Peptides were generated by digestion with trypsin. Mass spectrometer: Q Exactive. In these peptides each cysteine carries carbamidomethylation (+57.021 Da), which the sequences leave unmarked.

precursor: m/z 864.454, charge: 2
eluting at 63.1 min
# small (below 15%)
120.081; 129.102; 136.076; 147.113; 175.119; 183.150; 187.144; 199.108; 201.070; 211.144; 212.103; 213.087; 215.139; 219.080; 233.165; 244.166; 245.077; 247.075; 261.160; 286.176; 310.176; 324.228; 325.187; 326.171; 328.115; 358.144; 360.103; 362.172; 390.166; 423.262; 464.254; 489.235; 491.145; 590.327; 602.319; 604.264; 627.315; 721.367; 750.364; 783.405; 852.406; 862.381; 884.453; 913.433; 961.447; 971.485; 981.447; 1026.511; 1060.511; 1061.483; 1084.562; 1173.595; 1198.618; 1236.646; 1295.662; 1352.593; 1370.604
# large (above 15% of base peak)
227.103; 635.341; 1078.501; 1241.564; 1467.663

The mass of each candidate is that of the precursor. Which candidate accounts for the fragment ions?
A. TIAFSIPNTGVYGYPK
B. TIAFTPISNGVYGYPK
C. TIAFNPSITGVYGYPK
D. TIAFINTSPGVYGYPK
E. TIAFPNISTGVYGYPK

Choose E, TIAFPNISTGVYGYPK. Match counts for b and y ions: 9 for A, 8 for B, 10 for C, 8 for D and 12 for E.

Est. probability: 0.99
Peaks accounted for:
- y12, 1295.662
- b2, 215.139
- b3, 286.176
- a2, 187.144
- y9, 971.485
- immonium F, 120.081
- immonium Y, 136.076
- y2, 244.166
- y11, 1198.618
- y8, 884.453
- y5, 627.315
- y7, 783.405
- y1, 147.113
- y1-H2O, 129.102
- y10, 1084.562
- y4, 464.254
Another precursor seems to contribute: LFPEYPEMMSNTLR, charge 2, m/z 864.41; its peaks: y1 175.119, b2 261.160, y5 590.327, y6 721.367, y7 852.406, y8 981.447, y9 1078.501, y10 1241.564, y11 1370.604, y12 1467.663